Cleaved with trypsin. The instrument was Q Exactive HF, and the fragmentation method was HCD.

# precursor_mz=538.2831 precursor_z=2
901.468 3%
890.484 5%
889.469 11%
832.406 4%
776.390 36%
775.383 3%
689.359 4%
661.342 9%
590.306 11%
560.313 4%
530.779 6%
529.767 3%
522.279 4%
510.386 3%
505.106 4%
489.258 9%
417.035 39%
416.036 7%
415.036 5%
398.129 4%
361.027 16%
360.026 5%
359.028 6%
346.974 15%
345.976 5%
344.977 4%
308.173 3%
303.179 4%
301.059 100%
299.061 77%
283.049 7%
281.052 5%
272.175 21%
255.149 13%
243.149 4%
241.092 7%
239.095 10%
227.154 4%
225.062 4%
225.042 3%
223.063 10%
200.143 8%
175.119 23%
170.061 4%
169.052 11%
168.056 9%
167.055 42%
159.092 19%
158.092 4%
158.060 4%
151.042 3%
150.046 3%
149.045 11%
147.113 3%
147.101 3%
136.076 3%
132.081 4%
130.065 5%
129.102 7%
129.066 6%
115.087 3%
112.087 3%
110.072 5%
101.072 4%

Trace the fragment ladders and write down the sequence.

The precursor ion at m/z 538.2831 carries charge 2+, so its neutral mass is 1074.552 Da.

y series read C-terminus first; origin at water plus a proton (19.018):
y1 175.119: +156.101 = R
y 560.313: +385.194 = a gap, left open
y 689.359: +129.046 = E
y 776.390: +87.031 = S
y 889.469: +113.079 = L/I
The gap from the last y ion to the whole peptide (MH+) is 186.09, which corresponds to W

Partial sequence: WLSE[gap 385.194]R. Leu and Ile weigh the same, so both are written L.

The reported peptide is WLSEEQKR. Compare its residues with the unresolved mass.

385.194: EQK, 385.196 by calculation
Its calculated mass is 1074.546 Da, and the precursor gives 1074.552.

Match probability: 99%
Fragment ions: 101.072 (Imm-Q), 112.087 (Imm-R-NH3), 158.092 (y1-NH3), 159.092 (Imm-W), 175.119 (y1), 272.175 (a2), 529.767 (precursor-NH3++), 560.313 (y4), 689.359 (y5), 776.390 (y6), 889.469 (y7)